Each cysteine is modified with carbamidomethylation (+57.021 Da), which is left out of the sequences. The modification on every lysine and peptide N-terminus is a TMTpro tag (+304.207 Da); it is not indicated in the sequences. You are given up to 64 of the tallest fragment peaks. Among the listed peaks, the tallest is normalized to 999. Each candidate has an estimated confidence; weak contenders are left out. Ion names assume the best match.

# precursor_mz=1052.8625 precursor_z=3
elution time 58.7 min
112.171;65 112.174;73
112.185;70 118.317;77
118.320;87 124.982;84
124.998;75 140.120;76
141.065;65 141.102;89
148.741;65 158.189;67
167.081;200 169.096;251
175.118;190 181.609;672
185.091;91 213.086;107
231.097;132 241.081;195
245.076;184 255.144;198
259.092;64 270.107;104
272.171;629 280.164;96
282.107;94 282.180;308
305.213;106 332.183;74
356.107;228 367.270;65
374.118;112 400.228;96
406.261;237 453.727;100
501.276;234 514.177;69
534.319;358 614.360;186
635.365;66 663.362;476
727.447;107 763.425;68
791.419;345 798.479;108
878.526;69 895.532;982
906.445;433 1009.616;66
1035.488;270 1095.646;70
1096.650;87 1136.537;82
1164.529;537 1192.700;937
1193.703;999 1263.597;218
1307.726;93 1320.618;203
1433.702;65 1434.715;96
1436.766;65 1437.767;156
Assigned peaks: 141.102 int. PA-CO, 167.081 int. PS-H2O, 169.096 int. PA, 175.118 y1, 185.091 int. PS, 213.086 int. DP, 231.097 int. TE, 241.081 int. EE-H2O, 245.076 int. DE, 255.144 y2-NH3, 259.092 int. EE, 272.171 y2, 282.180 int. LPA, 305.213 cleaved tag, 356.107 int. DEE-H2O, 374.118 int. DEE, 400.228 y3, 406.261 b1, 501.276 y4, 534.319 b2, 614.360 y5, 635.365 a3, 663.362 b3, 727.447 y6, 763.425 a4, 791.419 b4, 798.479 y7, 895.532 y8, 906.445 b5, 1035.488 b6, 1095.646 y10, 1096.650 y10 M+1, 1136.537 a7, 1164.529 b7, 1192.700 y11, 1193.703 y11 M+1, 1263.597 b8, 1307.726 y12, 1320.618 b9, 1433.702 b10, 1434.715 b10 M+1, 1436.766 y13
Candidates:
1) TQEQDEEVGLGTEEDPSLPALLTQPR [almost certain]
Mods: only the fixed ones
Intensity explained: 82%
Cleavages seen: 22 of 25
Protein: DNA-directed RNA polymerase I subunit RPA1 (POLR1A, O95602)
Species: Homo sapiens
Order not shown by the fragments: G11-E13, S17-L18

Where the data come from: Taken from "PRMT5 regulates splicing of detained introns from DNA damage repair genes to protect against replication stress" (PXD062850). The sample was taken from Homo sapiens. Sample details: material: Merkel cell carcinoma cells. The sample was digested using trypsin. Mass spectrometer: Orbitrap Eclipse. Fragmentation method: HCD.